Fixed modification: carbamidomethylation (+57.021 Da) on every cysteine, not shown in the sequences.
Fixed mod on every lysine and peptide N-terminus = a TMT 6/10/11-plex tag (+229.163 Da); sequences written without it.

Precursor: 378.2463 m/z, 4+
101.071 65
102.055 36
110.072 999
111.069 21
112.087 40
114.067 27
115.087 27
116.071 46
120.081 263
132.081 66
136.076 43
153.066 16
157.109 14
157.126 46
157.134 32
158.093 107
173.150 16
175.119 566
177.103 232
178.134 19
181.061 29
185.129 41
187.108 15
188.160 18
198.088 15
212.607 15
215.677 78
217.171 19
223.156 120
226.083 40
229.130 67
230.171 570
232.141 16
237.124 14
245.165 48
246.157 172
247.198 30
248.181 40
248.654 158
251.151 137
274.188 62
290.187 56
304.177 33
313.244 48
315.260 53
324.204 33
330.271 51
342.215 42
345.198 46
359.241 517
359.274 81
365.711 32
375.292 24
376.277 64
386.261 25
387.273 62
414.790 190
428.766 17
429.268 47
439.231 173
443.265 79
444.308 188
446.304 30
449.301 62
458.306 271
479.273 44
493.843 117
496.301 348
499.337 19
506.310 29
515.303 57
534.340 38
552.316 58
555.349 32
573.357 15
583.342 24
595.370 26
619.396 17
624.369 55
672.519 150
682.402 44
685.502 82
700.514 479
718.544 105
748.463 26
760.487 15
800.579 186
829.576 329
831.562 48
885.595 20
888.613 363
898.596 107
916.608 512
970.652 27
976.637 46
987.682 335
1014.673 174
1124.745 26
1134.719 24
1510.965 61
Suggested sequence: LKQSVHLAR (very high, 99%)
Modified residues: only the fixed ones; Precursor mass error: +0.3 ppm; Backbone bonds with an ion: 7 of 8; Organism: Homo sapiens; Stretches of unproven order: L1-K2
Peak identities: 101.071 imm Q; 110.072 imm H; 112.087 imm R-NH3; 157.109 y1-H2O; 157.134 internal LA-CO; 158.093 y1-NH3; 175.119 y1; 185.129 internal LA; 187.108 internal SV; 223.156 internal HL-CO; 229.130 y2-NH3; 230.171 tag ion; 246.157 y2; 248.654 y4++; 251.151 internal HL; 315.260 a1; 342.215 y3-NH3; 359.241 y3; 414.790 b3++; 449.301 b4-H2O++; 458.306 b4++; 479.273 y4-NH3; 496.301 y4; 555.349 internal KQS-H2O; 573.357 internal KQS; 595.370 y5; 672.519 a2; 682.402 y6; 700.514 b2; 800.579 a3; 1014.673 b5

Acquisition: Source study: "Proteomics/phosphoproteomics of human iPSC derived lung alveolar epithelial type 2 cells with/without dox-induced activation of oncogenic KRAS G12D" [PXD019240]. The sample analysed here came from Homo sapiens. Recorded for this sample: strain: iPSC line with NKX2-1 GFP and SFTPC tdTomato reporters; material: iPSC-derived alveolar epithelial type 2 cells; genotype: doxycycline-inducible KRAS G12D in AAVS1; extract: whole proteome; tmt mix: doxycycline vs vehicle. Enzyme: trypsin. Instrument = Q Exactive HF-X. Fragments with a clear isotope pattern were recalculated as singly charged ions.